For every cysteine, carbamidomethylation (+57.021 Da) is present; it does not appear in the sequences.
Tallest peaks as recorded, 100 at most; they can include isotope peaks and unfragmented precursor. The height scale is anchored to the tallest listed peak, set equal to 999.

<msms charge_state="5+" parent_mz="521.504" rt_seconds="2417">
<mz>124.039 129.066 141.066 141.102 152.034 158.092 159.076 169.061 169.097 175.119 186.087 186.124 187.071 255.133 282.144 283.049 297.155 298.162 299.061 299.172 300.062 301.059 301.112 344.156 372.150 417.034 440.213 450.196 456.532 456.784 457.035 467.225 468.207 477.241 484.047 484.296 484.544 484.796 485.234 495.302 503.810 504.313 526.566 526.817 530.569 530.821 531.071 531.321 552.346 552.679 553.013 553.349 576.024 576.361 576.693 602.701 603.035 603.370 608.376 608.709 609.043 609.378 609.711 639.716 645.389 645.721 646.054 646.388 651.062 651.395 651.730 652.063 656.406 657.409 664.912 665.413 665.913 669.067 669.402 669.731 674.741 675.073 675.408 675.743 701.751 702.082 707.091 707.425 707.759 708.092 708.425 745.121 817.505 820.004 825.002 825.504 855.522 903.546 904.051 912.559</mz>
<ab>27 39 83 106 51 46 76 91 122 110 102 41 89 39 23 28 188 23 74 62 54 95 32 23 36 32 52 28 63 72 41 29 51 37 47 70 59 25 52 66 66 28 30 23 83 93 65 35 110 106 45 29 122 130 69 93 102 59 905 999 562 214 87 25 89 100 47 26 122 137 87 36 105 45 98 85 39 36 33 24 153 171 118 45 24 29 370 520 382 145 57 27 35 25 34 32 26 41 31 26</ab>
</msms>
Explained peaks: 175.119 is y1 +R | 656.406 is y6 | 503.810 is y9++ +PPR | 664.912 is y12++ +PPK | 552.346 is y15+++ +GLR | 576.024 is y16+++ +A | 608.376 is y17+++ +P | 651.062 is y18+++ +Q | 674.741 is y19+++ +A | 707.091 is y20+++ +P | 186.087 is b2 +GQ | 301.112 is b3 +N[+0.9840] | 372.150 is b4 +A | 485.234 is b5 +L | 495.302 is y9-NH3++ | 903.546 is y17-NH3++ | 169.061 is b2-NH3 | 467.225 is b5-H2O | 468.207 is b5-NH3 | 158.092 is a2 | 344.156 is a4 | 129.066 is int. AG | 141.066 is int. AS-H2O | 141.102 is int. PA-CO | 159.076 is int. AS | 169.097 is int. PA | 187.071 is int. N[+0.9840]A | 297.155 is int. PAQ | 576.361 is int. PKPPR | 298.162 is int. PAQ iso1 | 504.313 is y9++ iso1 | 552.679 is y15+++ iso1 | 553.013 is y15+++ iso2 | 553.349 is y15+++ iso3 | 608.709 is y17+++ iso1 | 609.043 is y17+++ iso2 | 609.378 is y17+++ iso3 | 651.395 is y18+++ iso1 | 651.730 is y18+++ iso2 | 652.063 is y18+++ iso3 | 657.409 is y6 iso1 | 665.413 is y12++ iso1 | 665.913 is y12++ iso2 | 675.073 is y19+++ iso1 | 675.408 is y19+++ iso2 | 675.743 is y19+++ iso3 | 707.425 is y20+++ iso1 | 707.759 is y20+++ iso2 | 708.092 is y20+++ iso3 | 904.051 is y17-NH3++ iso1
Call: GQN[+0.9840]ALPAQPAGLRPPKPPRPASLLR - fair, 65%; or GQ[+0.9840]NALPAQPAGLRPPKPPRPASLLR - speculative, 35%
Same sequence; the site is what is uncertain.
Protein: DnaJ homolog subfamily B member 6 (DNAJB6, O75190)
Taxon: Homo sapiens

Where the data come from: The sample derives from Homo sapiens. Protease used: trypsin. Fragmentation: HCD.